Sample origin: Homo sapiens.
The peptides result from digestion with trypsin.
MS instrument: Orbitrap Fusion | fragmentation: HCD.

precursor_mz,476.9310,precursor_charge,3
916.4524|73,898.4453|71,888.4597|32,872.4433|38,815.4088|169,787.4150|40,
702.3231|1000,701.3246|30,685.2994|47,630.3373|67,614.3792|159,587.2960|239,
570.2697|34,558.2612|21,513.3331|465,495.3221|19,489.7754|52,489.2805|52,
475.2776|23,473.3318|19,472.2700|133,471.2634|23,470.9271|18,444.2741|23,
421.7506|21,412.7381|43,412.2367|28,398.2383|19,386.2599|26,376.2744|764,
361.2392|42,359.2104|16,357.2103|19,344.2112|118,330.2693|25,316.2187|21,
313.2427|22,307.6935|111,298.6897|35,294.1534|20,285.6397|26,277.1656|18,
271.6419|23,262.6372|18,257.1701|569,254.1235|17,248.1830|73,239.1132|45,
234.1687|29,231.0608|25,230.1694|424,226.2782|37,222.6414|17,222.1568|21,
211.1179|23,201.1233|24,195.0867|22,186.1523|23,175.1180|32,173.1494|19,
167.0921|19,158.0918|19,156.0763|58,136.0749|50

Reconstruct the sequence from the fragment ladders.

The precursor has m/z 476.9310 and charge 3+, which gives a neutral mass of 1427.771 Da.

y series | from C-terminus | start H2O + H+ (19.018):
y1 376.2744: +357.2566 = K(+229.16)
y2 513.3331: +137.0587 = H
y3 614.3792: +101.0461 = T
How far from the last y ion to MH+? 814.40 = an unread stretch

b series from the N-terminal end, starting value H+ (1.007):
b1 344.2112: +343.2039 = N with the terminal +229.16
b2 472.2700: +128.0588 = Q
b3 587.2960: +115.0260 = D
b4 702.3231: +115.0271 = D
b5 815.4088: +113.0857 = L/I
b6 916.4524: +101.0436 = T
What is left from the last b ion to MH+ less water: 494.32 = possibly H + K(+229.16)

The sequence assigned to this spectrum is [TMT6plex]-NQDDLTHK[TMT6plex], and its computed mass is 1427.777 Da. The steps do not tell L from I, so the letters chosen there are not shown by the ladders.

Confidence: 99%
Ions assigned: 376.27 y1 +K[TMT6plex] | 513.33 y2 +H | 257.17 y2 2+ | 614.38 y3 +T | 307.69 y3 2+ | 421.75 y5 2+ +DL | 344.21 b1 +[TMT6plex]-N | 472.27 b2 +Q | 587.30 b3 +D | 702.32 b4 +D | 815.41 b5 +L | 916.45 b6 +T | 495.32 y2-H2O | 298.69 y3-H2O 2+ | 570.27 b3-NH3 | 685.30 b4-NH3 | 898.45 b6-H2O | 316.22 a1 | 444.27 a2 | 787.42 a5 | 888.46 a6 | 470.93 parent-H2O 3+ | 211.12 int(TH-CO) | 231.06 int(DD) | 239.11 int(TH) | 230.17 whole tag | 471.26 parent-H2O 3+ M+1